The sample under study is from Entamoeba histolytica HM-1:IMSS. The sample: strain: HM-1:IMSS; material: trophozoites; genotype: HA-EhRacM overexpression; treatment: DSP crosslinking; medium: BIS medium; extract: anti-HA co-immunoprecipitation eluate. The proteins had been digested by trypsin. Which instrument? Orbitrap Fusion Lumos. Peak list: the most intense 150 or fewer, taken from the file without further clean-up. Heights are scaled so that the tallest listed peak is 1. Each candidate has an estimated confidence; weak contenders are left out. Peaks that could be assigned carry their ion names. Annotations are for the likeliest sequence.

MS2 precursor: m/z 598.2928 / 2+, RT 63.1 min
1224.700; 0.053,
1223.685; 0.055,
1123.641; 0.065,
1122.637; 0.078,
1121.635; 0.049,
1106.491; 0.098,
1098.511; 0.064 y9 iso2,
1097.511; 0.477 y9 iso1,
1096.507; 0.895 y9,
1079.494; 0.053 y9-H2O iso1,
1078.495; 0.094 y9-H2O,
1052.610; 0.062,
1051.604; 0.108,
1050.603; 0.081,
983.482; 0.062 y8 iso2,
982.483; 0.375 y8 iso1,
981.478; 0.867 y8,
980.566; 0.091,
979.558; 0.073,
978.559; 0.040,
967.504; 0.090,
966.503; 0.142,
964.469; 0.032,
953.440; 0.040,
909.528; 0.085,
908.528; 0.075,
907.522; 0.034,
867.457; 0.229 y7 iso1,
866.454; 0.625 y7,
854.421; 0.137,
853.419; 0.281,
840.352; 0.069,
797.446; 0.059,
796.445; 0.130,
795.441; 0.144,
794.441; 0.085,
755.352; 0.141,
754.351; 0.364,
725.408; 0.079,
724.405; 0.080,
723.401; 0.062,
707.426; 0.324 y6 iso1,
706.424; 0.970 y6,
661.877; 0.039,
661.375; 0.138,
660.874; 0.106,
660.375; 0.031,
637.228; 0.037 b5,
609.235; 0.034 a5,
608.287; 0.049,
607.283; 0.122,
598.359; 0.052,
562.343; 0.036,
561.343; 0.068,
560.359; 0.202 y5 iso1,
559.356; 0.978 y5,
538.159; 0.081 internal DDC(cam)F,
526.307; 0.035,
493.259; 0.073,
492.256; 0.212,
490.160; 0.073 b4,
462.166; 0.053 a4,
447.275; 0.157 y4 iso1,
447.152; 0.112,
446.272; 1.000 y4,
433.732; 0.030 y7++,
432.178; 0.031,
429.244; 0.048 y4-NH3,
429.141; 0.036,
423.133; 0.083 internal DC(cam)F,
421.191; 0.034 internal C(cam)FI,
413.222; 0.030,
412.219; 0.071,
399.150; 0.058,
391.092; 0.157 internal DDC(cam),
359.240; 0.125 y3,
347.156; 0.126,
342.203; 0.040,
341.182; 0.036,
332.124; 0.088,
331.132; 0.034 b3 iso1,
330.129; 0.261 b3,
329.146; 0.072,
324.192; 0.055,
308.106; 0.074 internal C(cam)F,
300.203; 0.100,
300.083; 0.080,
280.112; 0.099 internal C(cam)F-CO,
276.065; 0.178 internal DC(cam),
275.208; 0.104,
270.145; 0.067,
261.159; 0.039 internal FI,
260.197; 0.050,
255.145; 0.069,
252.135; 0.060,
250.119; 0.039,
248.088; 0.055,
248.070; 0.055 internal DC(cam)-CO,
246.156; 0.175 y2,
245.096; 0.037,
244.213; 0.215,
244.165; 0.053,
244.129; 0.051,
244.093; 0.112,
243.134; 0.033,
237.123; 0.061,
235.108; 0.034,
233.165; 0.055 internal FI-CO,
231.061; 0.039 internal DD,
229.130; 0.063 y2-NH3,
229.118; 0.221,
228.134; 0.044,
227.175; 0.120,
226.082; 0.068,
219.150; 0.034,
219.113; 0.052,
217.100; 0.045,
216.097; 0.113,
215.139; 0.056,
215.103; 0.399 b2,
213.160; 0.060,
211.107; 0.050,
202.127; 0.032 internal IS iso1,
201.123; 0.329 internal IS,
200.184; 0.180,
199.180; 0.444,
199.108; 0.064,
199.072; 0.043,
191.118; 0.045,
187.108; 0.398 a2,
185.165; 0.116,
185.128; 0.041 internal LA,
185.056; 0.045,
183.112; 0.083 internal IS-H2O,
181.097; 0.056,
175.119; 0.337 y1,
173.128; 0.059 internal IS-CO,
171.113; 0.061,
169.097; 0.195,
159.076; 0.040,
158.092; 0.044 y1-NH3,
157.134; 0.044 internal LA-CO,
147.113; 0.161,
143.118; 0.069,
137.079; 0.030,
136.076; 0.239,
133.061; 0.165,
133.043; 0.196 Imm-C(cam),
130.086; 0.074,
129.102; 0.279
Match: VDDC(cam)FISLAR (confidence 99%)
Mods: carbamidomethylation on C4 | Theoretical neutral mass: 1194.5703 Da | Mass error: +0.6 ppm | Explained intensity: 55% | Cleavages seen: 9 of 9 | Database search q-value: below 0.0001 | Protein match: Ras-related protein Rab-1 (EHI_199820, A0A8U0WPS5) | Position in protein: 157-166 | Species: Entamoeba histolytica | Precursor neutral mass: 1194.571 Da
Probably co-isolated: EVIVFDGYPR/2 at m/z 597.81, with b2 229.118, b3 342.203, y4 492.256, y5 607.283, y6 754.351, y7 853.419, y8 966.503